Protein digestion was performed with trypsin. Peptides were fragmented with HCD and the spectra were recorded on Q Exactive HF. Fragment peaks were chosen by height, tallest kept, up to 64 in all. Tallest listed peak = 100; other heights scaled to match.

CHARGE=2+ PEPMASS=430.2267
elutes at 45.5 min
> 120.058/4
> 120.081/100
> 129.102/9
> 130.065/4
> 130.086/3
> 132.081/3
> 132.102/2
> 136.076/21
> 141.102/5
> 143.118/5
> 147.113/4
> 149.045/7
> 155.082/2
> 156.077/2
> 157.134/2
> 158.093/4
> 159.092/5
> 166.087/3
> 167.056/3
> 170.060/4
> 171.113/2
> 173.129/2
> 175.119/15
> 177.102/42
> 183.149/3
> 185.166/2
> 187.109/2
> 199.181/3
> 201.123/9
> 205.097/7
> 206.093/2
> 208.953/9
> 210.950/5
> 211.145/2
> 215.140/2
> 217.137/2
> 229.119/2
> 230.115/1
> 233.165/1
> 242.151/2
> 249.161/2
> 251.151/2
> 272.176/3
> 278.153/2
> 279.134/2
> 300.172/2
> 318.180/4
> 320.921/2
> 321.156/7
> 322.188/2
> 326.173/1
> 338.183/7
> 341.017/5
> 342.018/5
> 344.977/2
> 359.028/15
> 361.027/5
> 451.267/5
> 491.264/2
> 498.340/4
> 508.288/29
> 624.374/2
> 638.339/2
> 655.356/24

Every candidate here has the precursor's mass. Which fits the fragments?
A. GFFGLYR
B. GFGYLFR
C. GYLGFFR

A, i.e. GFFGLYR.

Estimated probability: 0.98
Peaks accounted for: 120.081 F immonium, 136.076 Y immonium, 143.118 int GL-CO, 158.093 y1-NH3, 171.113 int GL, 175.119 y1, 177.102 a2, 205.097 b2, 318.180 int FGL, 321.156 y2-NH3, 338.183 y2, 451.267 y3, 491.264 y4-NH3, 508.288 y4, 655.356 y5